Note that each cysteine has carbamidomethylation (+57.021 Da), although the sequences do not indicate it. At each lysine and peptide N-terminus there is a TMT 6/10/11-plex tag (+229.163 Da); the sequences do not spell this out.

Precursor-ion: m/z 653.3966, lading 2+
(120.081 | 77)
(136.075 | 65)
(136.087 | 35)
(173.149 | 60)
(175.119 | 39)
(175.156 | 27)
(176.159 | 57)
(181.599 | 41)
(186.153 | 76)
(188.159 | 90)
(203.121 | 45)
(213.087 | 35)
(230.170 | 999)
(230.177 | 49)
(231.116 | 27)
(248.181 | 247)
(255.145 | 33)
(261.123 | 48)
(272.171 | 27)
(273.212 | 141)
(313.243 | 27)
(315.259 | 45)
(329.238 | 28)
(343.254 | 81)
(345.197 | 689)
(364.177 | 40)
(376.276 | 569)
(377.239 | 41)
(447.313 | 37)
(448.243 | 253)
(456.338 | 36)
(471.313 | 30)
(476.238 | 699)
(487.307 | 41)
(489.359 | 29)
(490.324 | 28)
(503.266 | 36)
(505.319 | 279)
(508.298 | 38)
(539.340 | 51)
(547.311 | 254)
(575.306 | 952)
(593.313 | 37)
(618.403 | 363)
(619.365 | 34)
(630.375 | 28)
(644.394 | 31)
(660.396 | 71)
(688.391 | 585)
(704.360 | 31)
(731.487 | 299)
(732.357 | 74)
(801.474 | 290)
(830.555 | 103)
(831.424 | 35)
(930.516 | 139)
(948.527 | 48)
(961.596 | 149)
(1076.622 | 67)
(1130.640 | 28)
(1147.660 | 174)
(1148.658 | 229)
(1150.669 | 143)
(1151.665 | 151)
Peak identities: 376.28 = y1+, 505.32 = y2+, 618.40 = y3+, 731.49 = y4+, 830.56 = y5+, 961.60 = y6+, 345.20 = b1+, 476.24 = b2+, 575.31 = b3+, 688.39 = b4+, 801.47 = b5+, 930.52 = b6+, 487.31 = y2-H2O+, 448.24 = a2+, 547.31 = a3+, 660.40 = a4+, 644.39 = prec-H2O++, 203.12 = internal MV-CO, 231.12 = internal MV, 230.17 = intact tag
Rank 1: DMVILEK
Reliability: 80%
Other possibilities: DMVLLEK (prob. 20%)
I/L variants: identical fragment masses.

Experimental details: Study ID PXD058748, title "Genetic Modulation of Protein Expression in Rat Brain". Sample species: Rattus norvegicus. Conditions of this sample: material: whole brain. The protein sample was treated with trypsin for digestion. Acquisition: HCD on Orbitrap Fusion.